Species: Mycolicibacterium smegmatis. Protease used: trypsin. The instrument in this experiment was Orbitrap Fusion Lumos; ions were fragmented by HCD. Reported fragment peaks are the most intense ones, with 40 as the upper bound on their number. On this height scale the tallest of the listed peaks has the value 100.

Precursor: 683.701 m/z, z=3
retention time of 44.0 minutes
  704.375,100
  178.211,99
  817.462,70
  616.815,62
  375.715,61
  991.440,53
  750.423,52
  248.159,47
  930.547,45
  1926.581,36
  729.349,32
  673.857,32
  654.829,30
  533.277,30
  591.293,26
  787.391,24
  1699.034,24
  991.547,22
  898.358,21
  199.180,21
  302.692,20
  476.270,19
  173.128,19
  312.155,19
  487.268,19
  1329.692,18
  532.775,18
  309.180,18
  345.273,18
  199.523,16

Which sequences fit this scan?
  VEQRTDFDKLIIDVETK (confidence 99%)

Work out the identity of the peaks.
248.159  y2
476.270  y4
591.293  y5
704.375  y6
817.462  y7
930.547  y8
729.349  b6
991.440  b8
616.815  b10++

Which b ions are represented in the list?
b6, b8 and b10.

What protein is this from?
DNA-directed RNA polymerase subunit alpha (rpoA, A0QSL8), residues 183 to 199.

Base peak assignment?
The peak at m/z 704.375 is assigned to y6, which represents the last 6 residues (IDVETK), charge 1+.

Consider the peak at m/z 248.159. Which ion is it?
The identity of the m/z 248.159 peak is y2: the last 2 residues (TK), charge 1+.